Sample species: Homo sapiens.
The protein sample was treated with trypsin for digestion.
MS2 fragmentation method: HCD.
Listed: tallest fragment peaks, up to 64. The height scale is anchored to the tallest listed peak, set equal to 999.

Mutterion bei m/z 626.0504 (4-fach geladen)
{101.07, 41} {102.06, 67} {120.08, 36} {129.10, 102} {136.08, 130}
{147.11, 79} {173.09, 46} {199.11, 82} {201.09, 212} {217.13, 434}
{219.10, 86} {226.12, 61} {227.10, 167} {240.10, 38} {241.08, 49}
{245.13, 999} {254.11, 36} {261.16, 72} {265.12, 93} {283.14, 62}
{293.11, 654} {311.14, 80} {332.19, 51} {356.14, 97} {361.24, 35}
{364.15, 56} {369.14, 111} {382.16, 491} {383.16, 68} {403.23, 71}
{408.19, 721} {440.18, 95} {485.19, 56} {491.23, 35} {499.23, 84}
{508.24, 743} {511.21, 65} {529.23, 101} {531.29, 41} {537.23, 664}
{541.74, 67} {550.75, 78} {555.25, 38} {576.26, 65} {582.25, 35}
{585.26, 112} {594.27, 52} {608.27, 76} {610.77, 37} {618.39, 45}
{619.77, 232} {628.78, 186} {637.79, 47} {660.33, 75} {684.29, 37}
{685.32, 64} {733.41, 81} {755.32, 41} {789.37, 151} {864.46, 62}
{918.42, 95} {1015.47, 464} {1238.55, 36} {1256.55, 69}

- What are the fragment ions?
  101.07 is imm(Q); 102.06 is a1; 129.10 is y1-H2O; 147.11 is y1; 173.09 is a2; 201.09 is b2; 254.11 is b3-H2O; 261.16 is y2; 332.19 is y3; 356.14 is int. PEE; 383.16 is b4-H2O; 403.23 is y4; 485.19 is int. PEEE; 499.23 is y9-H2O(2+); 508.24 is y9(2+); 511.21 is b5-H2O; 529.23 is b5; 531.29 is y5; 541.74 is b10-H2O(2+); 550.75 is b10(2+); 582.25 is b6-H2O; 585.26 is b11-H2O(2+); 594.27 is b11(2+); 628.78 is b12-H2O(2+); 637.79 is b12(2+); 660.33 is y6; 684.29 is int. PEEEQA; 685.32 is b13-H2O(2+); 789.37 is y7; 918.42 is y8; 1015.47 is y9; 1256.55 is b12-H2O

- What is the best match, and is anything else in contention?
  EAAEQAERSQSSIVPEEEQAANK (prob. 99%)

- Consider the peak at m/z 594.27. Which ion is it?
  The ion at m/z 594.27 is b11(2+), corresponding to the first 11 residues (EAAEQAERSQS), charge 2+.

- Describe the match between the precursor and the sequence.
  Referenced to the computed m/z of 626.0492, the error is +1.9 ppm.

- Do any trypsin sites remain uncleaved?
  1 skipped, after R8.